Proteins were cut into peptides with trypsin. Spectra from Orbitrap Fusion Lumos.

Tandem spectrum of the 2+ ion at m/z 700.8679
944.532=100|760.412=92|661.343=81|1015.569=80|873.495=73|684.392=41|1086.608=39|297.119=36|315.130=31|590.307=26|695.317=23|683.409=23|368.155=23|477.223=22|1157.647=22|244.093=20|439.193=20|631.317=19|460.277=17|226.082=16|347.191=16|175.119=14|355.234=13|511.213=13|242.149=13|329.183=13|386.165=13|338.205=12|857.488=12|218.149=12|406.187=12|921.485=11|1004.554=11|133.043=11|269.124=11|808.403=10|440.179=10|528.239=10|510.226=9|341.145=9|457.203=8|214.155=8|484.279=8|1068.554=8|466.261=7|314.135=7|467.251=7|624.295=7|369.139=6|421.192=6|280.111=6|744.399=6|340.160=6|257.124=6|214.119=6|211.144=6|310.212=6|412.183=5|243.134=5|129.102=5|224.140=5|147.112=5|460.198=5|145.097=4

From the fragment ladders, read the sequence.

The precursor appears at m/z 700.8679 with charge 2+; its neutral mass is 1399.721 Da.

From the C-terminus, the y series, with water plus one proton (19.018) as its origin:
y1 175.119: +156.101 = R
y3 406.187: +231.068 = possibly A + C(+57.02)
y4 477.223: +71.036 = A
y5 590.307: +113.084 = L/I
y6 661.343: +71.036 = A
y7 760.412: +99.069 = V
y8 873.495: +113.083 = L/I
y9 944.532: +71.037 = A
y10 1015.569: +71.037 = A
y11 1086.608: +71.039 = A
y12 1157.647: +71.039 = A
MH+ - last y ion: 243.08 = possibly D + Q, or E + N, or G + W

b fragments, read from the N-terminus, starting with one proton (1.007):
b2 244.093: +243.086 = possibly D + Q, or E + N, or G + W
b3 315.130: +71.037 = A
b4 386.165: +71.035 = A
b5 457.203: +71.038 = A
b6 528.239: +71.036 = A

These singly charged ions give only part of the sequence: <gap 243.086>AAAALVALA<gap 231.068>R. Leu and Ile weigh the same, so both are written L.

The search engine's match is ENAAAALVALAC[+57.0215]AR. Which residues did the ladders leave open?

EN weighs 243.086, for the gap of 243.086.
C[+57.0215]A weighs 231.068, for the gap of 231.068.
The whole peptide comes to 1399.724 Da, against 1399.721 measured.

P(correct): 99%
Matched peaks: Imm-C(cam) at 133.04; y1 at 175.12; internal-AAA at 214.12; b2-H2O at 226.08; b2 at 244.09; internal-NAA at 257.12; b3-H2O at 297.12; b3 at 315.13; internal-AALV at 355.23; b4-H2O at 368.16; b4-NH3 at 369.14; b4 at 386.17; y3 at 406.19; b5-H2O at 439.19; b5-NH3 at 440.18; b5 at 457.20; y4-NH3 at 460.20; y4 at 477.22; b6-H2O at 510.23; b6-NH3 at 511.21; b6 at 528.24; y5 at 590.31; b7-NH3 at 624.30; y6 at 661.34; y7 at 760.41; y8 at 873.50; y9 at 944.53; y10 at 1015.57; y11 at 1086.61; y12 at 1157.65